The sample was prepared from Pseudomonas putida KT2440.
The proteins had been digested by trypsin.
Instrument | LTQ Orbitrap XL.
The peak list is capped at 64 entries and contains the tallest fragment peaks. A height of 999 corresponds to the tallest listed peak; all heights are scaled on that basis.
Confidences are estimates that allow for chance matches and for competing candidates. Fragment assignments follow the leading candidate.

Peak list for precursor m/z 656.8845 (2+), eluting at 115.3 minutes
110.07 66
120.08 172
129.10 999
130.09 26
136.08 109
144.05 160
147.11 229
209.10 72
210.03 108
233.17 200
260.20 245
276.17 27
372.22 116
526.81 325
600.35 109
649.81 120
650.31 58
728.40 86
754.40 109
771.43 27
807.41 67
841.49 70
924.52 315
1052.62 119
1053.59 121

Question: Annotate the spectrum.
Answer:
110.07 H immonium
120.08 F immonium
129.10 y1-18
130.09 y1-17
147.11 y1
233.17 a2
260.20 y2
276.17 internal-FK
372.22 b3-17
526.81 y9^2+
600.35 y10^2+
754.40 y6
924.52 b8
1052.62 y9
1053.59 b9

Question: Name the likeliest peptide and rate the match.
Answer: {"IFKGIHDLELK": "99%"}

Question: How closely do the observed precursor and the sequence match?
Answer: The error is -0.5 ppm relative to the theoretical m/z of 656.8848.

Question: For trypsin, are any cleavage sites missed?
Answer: 1; cleavage was missed after K3.

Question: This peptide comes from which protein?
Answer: Adhesin (PP_0765, Q88PT3), residues 90 to 100.